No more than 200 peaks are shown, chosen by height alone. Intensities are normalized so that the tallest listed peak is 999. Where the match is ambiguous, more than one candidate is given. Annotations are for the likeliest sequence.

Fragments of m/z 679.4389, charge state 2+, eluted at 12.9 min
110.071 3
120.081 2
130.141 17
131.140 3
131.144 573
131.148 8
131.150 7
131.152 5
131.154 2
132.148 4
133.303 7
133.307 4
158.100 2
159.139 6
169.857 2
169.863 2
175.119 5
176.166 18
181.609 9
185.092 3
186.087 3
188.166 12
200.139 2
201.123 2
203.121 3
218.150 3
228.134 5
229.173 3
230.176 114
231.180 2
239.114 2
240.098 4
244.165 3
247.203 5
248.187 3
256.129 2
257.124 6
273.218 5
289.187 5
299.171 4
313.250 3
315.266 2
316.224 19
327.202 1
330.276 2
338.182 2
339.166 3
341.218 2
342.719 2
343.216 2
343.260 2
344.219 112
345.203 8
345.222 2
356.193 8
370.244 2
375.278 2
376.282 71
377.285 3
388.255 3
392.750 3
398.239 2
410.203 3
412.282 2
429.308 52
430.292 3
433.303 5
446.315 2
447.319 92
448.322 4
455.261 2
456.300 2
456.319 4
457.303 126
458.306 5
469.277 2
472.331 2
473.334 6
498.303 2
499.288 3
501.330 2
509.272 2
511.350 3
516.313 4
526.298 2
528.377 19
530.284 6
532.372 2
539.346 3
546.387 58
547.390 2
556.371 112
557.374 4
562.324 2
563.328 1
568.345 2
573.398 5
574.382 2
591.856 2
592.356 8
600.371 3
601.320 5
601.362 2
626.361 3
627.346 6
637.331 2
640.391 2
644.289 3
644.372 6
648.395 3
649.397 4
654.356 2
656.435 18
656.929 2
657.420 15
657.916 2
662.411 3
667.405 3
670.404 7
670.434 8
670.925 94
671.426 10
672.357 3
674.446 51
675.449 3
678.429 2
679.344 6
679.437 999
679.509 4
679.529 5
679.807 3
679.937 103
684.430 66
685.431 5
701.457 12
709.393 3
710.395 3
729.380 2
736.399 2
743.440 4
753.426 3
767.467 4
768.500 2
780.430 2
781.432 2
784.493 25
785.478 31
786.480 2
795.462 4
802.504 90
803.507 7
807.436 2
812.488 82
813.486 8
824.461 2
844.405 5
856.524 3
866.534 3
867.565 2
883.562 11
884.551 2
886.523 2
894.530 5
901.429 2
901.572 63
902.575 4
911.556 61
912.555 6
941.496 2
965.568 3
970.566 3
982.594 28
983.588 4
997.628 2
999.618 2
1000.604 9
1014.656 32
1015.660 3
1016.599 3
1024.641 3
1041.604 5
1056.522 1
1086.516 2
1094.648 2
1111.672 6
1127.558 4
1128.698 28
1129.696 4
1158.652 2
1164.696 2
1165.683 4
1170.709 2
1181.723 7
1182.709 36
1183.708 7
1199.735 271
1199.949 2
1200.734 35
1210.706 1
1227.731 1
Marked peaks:
376.282,y1 +K[TMT6plex]
447.319,y2 +A
546.387,y3 +V
674.446,y4 +Q
802.504,y5 +Q
901.572,y6 +V
1014.656,y7 +L
344.219,b1 +[TMT6plex]-N
457.303,b2 +L
556.371,b3 +V
684.430,b4 +Q
812.488,b5 +Q
911.556,b6 +V
982.594,b7 +A
430.292,y2-17
656.435,y4-18
657.420,y4-17
785.478,y5-17
884.551,y6-17
997.628,y7-17
539.346,b3-17
667.405,b4-17
795.462,b5-17
894.530,b6-17
965.568,b7-17
316.224,a1
429.308,a2
528.377,a3
784.493,a5
883.562,a6
670.434,prec-18^2
670.925,prec-17^2
679.437,prec^2
200.139,VQ-28 internal
228.134,VQ internal
257.124,QQ internal
130.141,tag reporter
131.140,tag reporter
131.144,tag reporter
131.148,tag reporter
131.150,tag reporter
131.152,tag reporter
345.222,b1 M+1
377.285,y1 M+1
448.322,y2 M+1
458.306,b2 M+1
547.390,y3 M+1
557.374,b3 M+1
671.426,prec-17^2 M+1
675.449,y4 M+1
685.431,b4 M+1
786.480,y5-17 M+1
803.507,y5 M+1
813.486,b5 M+1
902.575,y6 M+1
912.555,b6 M+1
1015.660,y7 M+1
Top candidate: [TMT6plex]-NLVQQVAK[TMT6plex]
Conf.: 0.99
Error: +10.1 ppm | Bonds covered: 7 of 7 | Species: Escherichia coli | Order not shown by the fragments: none

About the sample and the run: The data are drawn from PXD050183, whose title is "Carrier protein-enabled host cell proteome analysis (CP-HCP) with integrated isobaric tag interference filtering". Material from Escherichia coli was analysed. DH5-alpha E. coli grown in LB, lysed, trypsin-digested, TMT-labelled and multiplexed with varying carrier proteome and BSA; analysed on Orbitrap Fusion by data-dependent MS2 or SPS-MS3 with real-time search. Conditions of this sample: strain: DH5-alpha; material: cell lysate digest; medium: LB broth. The protease here was trypsin. Acquired on Orbitrap Fusion with HCD.